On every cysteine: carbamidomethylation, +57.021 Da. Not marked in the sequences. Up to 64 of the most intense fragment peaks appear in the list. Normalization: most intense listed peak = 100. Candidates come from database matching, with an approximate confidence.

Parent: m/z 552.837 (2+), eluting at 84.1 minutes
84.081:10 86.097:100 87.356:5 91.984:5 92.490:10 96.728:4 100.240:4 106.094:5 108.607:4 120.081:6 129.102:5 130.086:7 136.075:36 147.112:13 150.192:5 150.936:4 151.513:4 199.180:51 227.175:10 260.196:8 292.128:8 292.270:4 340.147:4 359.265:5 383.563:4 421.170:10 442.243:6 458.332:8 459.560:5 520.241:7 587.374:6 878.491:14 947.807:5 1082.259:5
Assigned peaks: 84.081 [immonium K-NH3], 86.097 [immonium L/I], 129.102 [y1-H2O], 130.086 [y1-NH3], 136.075 [immonium Y], 147.112 [y1], 199.180 [a2], 227.175 [b2], 260.196 [y2], 292.128 [internal YQ], 359.265 [y3], 421.170 [internal YQE], 458.332 [y4], 520.241 [internal YQEV], 587.374 [y5], 878.491 [y7]
Top candidate: LLYQEVVLK (high, 99%)
Molecular formula: C53H89N11O14; Explained intensity: 77%; Bonds covered: 6 of 8; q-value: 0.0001; Precursor neutral mass: 1103.659 Da; Order not fixed by the main ion series: Y3-Q4

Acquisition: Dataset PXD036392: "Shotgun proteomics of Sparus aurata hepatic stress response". Origin (species): Sparus aurata. Recorded for this sample: material: liver; trial: overcrowding; time: 54 days. Protein cleavage by trypsin. Spectra were acquired on Q Exactive.